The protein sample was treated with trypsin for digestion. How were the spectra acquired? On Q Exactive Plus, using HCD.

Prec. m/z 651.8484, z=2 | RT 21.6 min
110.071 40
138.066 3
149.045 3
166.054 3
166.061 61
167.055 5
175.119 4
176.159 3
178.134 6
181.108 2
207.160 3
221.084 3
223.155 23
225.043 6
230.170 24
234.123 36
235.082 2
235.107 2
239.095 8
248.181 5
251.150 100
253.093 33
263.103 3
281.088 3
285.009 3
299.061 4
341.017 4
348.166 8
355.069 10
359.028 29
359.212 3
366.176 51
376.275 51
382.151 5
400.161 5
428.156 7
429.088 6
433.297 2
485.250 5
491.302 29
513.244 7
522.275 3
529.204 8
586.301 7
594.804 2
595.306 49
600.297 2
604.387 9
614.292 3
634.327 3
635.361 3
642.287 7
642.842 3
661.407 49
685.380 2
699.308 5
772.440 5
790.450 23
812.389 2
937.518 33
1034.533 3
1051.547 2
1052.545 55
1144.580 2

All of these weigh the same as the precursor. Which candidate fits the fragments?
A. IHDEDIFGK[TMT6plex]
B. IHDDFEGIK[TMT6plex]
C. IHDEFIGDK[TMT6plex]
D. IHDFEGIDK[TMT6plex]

D, IHDFEGIDK[TMT6plex]. b and y ions with a match: 7 for A, 6 for B, 10 for C and 14 for D.

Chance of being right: 99%
Fragment annotation: 110.071 is imm. H | 223.155 is a2 | 230.170 is tag ion | 235.107 is DF-CO internal | 251.150 is b2 | 253.093 is HD internal | 263.103 is DF internal | 348.166 is b3-H2O | 366.176 is b3 | 376.275 is y1 | 400.161 is HDF internal | 485.250 is a4 | 491.302 is y2 | 513.244 is b4 | 529.204 is HDFE internal | 586.301 is y8-H2O^2 | 595.306 is y8^2 | 604.387 is y3 | 614.292 is a5 | 642.287 is b5 | 642.842 is prec-H2O^2 | 661.407 is y4 | 699.308 is b6 | 772.440 is y5-H2O | 790.450 is y5 | 812.389 is b7 | 937.518 is y6 | 1034.533 is y7-H2O | 1052.545 is y7